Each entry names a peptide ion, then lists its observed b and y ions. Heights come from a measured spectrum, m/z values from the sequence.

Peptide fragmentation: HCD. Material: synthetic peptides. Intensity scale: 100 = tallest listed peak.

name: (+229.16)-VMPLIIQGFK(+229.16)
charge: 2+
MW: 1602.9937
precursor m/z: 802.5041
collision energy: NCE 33
329.239   76% <b1>; 376.276   43% <y1>; 460.279   100% <b2>; 523.344   8% <y2>; 557.332   5% <b3>;
580.366   35% <y3>; 638.388   8% <y9++>; 670.416   16% <b4>; 708.424   31% <y4>; 783.500   35% <b5>;
821.508   36% <y5>; 896.584   15% <b6>; 934.592   12% <y6>; 1024.643   12% <b7>; 1047.676   5% <y7>;
1144.729   71% <y8>; 1228.733   12% <b9>; 1275.770   35% <y9>
//

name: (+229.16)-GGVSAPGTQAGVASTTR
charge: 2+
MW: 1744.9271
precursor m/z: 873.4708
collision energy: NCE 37
175.119   26% <y1>; 276.167   5% <y2>; 287.192   13% <b1>; 344.213   30% <b2>; 377.214   4% <y3>;
443.282   47% <b3>; 464.246   6% <y4>; 530.314   80% <b4>; 535.283   11% <y5>; 601.351   100% <b5>;
634.352   5% <y6>; 691.373   10% <y7>; 755.425   8% <b7>; 762.410   13% <y8>; 856.473   11% <b8>;
890.469   7% <y9>; 984.531   10% <b9>; 991.517   4% <y10>; 1048.538   7% <y11>; 1055.568   6% <b10>;
1112.590   10% <b11>; 1145.591   72% <y12>; 1211.658   7% <b12>; 1216.628   14% <y13>; 1282.695   3% <b13>;
1303.660   23% <y14>; 1402.729   3% <y15>; 1459.750   2% <y16>; 1571.823   4% <b16>
//

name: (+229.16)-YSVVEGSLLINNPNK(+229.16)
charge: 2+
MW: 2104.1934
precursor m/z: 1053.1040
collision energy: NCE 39
376.276   42% <y1>; 393.234   43% <b1>; 480.266   60% <b2>; 490.319   7% <y2>; 579.334   58% <b3>;
587.371   100% <y3>; 678.402   40% <b4>; 701.414   24% <y4>; 807.445   31% <b5>; 815.457   31% <y5>;
864.466   15% <b6>; 928.541   13% <y6>; 951.498   35% <b7>; 1041.625   9% <y7>; 1064.583   27% <b8>;
1154.709   3% <y8>; 1177.667   24% <b9>; 1241.741   3% <y9>; 1290.751   7% <b10>; 1298.763   7% <y10>;
1404.794   6% <b11>; 1427.806   4% <y11>; 1518.837   4% <b12>
//

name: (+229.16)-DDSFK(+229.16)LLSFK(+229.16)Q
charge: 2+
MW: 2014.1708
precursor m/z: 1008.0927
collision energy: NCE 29
147.076   3% <y1>; 345.197   20% <b1>; 460.224   35% <b2>; 504.334   22% <y2>; 526.295   2% <b5++>;
547.256   7% <b3>; 582.837   3% <b6++>; 639.379   5% <b7++>; 651.403   15% <y3>; 661.434   8% <y7++>;
682.895   5% <b8++>; 694.325   7% <b4>; 734.968   7% <y8++>; 738.435   33% <y4>; 756.429   3% <b9++>;
778.484   93% <y9++>; 835.998   77% <y10++>; 851.519   17% <y5>; 935.058   100% <b10++>; 964.603   17% <y6>;
1051.582   18% <b5>; 1164.667   15% <b6>; 1277.751   18% <b7>; 1321.861   7% <y7>; 1364.783   8% <b8>;
1468.929   2% <y8>; 1511.851   5% <b9>; 1555.961   10% <y9>; 1670.988   3% <y10>
//

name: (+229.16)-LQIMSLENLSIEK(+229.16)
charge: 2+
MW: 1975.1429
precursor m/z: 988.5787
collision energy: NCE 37
343.254   56% <b1>; 376.276   58% <y1>; 471.313   100% <b2>; 505.318   41% <y2>; 584.397   49% <b3>;
618.402   22% <y3>; 705.434   37% <y4>; 715.437   39% <b4>; 802.469   34% <b5>; 818.518   14% <y5>;
915.553   20% <b6>; 932.561   21% <y6>; 1044.596   27% <b7>; 1061.604   19% <y7>; 1158.639   25% <b8>;
1174.688   9% <y8>; 1261.720   18% <y9>; 1271.723   12% <b9>; 1358.755   9% <b10>; 1392.761   17% <y10>;
1471.839   2% <b11>; 1505.845   8% <y11>; 1600.882   5% <b12>; 1633.903   6% <y12>
//

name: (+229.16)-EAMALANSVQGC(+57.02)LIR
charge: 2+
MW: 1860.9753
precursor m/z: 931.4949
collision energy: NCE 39
175.119   65% <y1>; 288.203   9% <y2>; 359.213   100% <b1>; 401.287   7% <y3>; 430.250   86% <b2>;
561.290   78% <b3>; 618.339   14% <y5>; 632.328   85% <b4>; 745.412   54% <b5>; 746.398   20% <y6>;
816.449   32% <b6>; 845.466   9% <y7>; 930.492   18% <b7>; 932.498   14% <y8>; 1017.524   14% <b8>;
1046.541   18% <y9>; 1116.592   5% <b9>; 1117.578   29% <y10>; 1230.662   18% <y11>; 1244.651   3% <b10>;
1301.672   17% <b11>; 1432.740   9% <y13>; 1503.777   16% <y14>; 1687.871   3% <b14>
//

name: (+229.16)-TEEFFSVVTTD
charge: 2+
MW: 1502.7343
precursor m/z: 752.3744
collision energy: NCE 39
134.045   3% <y1>; 235.092   37% <y2>; 331.218   7% <b1>; 336.140   7% <y3>; 460.260   14% <b2>;
589.303   62% <b3>; 736.371   94% <b4>; 883.440   55% <b5>; 970.472   100% <b6>; 1069.540   32% <b7>;
1168.609   11% <b8>
//

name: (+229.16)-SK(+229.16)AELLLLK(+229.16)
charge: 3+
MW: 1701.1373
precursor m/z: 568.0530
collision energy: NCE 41
317.202   5% <b1>; 337.734   6% <b2++>; 373.252   8% <b3++>; 376.276   44% <y1>; 437.774   100% <b4++>;
489.360   47% <y2>; 494.316   71% <b5++>; 550.858   69% <b6++>; 602.444   38% <y3>; 607.400   28% <b7++>;
663.942   5% <b8++>; 674.460   3% <b2>; 693.478   4% <y8++>; 715.528   21% <y4>; 745.497   3% <b3>;
828.612   11% <y5>; 874.540   14% <b4>; 957.655   5% <y6>; 987.624   13% <b5>; 1028.692   6% <y7>;
1100.708   12% <b6>; 1213.792   6% <b7>; 1326.876   2% <b8>
//

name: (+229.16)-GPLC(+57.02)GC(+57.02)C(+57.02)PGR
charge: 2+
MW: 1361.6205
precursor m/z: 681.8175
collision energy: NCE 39
175.119   71% <y1>; 232.140   5% <y2>; 287.192   100% <b1>; 329.193   93% <y3>; 384.244   11% <b2>;
489.224   23% <y4>; 497.328   60% <b3>; 538.725   11% <y9++>; 649.254   8% <y5>; 657.359   54% <b4>;
706.276   51% <y6>; 714.381   41% <b5>; 866.307   46% <y7>; 874.411   51% <b6>; 979.391   14% <y8>;
1034.442   53% <b7>; 1076.443   66% <y9>
//

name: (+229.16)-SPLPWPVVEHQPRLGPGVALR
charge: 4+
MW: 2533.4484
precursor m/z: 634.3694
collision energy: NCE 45
175.119   25% <y1>; 288.203   2% <y2>; 317.202   29% <b1>; 359.240   1% <y3>; 414.255   5% <b2>;
518.325   7% <y10++>; 527.339   100% <b3>; 582.354   3% <y11++>; 612.383   3% <y6>; 624.392   3% <b4>;
650.883   13% <y12++>; 669.404   6% <y7>; 715.405   5% <y13++>; 764.939   11% <y14++>; 782.488   15% <y8>;
810.471   10% <b5>; 814.473   8% <y15++>; 863.000   14% <y16++>; 1035.642   2% <y10>
//

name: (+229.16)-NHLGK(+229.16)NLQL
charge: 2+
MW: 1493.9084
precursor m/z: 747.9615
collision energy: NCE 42
260.160   1% <y2>; 344.213   100% <b1>; 481.272   97% <b2>; 504.821   14% <b5++>; 561.843   58% <b6++>;
576.359   4% <y8++>; 594.356   41% <b3>; 618.385   13% <b7++>; 651.378   19% <b4>; 682.414   9% <b8++>;
844.545   8% <y5>; 901.567   39% <y6>; 1014.651   17% <y7>; 1151.710   7% <y8>
//

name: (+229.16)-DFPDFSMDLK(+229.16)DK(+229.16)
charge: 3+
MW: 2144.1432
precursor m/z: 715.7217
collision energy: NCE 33
345.197   35% <b1>; 376.276   42% <y1>; 424.784   6% <y3++>; 481.326   100% <y4++>; 491.303   8% <y2>;
492.266   24% <b2>; 538.839   8% <y5++>; 589.318   1% <b3>; 604.360   4% <y6++>; 647.876   5% <y7++>;
704.345   29% <b4>; 721.410   39% <y8++>; 778.923   3% <y9++>; 827.450   26% <y10++>; 827.931   23% <b10++>;
848.561   2% <y3>; 851.414   2% <b5>; 885.445   18% <b11++>; 900.984   12% <y11++>; 938.446   2% <b6>;
1076.672   1% <y5>; 1184.513   13% <b8>
//

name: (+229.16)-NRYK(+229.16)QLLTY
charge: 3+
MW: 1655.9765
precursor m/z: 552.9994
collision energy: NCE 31
182.081   58% <y1>; 250.661   12% <b2++>; 283.129   79% <y2>; 510.821   16% <b4++>; 574.851   33% <b5++>;
631.393   81% <b6++>; 657.393   12% <y8++>; 663.378   12% <b3>; 687.935   100% <b7++>; 738.459   47% <b8++>
//

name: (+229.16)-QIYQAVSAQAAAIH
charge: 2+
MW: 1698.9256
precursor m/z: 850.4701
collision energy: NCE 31
156.077   100% <y1>; 269.161   26% <y2>; 340.198   14% <y3>; 358.229   16% <b1>; 411.235   7% <y4>;
471.313   14% <b2>; 482.272   5% <y5>; 610.331   4% <y6>; 634.376   12% <b3>; 681.368   4% <y7>;
762.435   19% <b4>; 768.400   3% <y8>; 833.472   36% <b5>; 867.468   1% <y9>; 932.540   42% <b6>;
938.505   2% <y10>; 1019.572   14% <b7>; 1090.609   12% <b8>; 1218.668   11% <b9>; 1229.627   2% <y12>;
1289.705   9% <b10>; 1342.711   2% <y13>; 1360.742   11% <b11>; 1431.779   11% <b12>; 1544.863   4% <b13>
//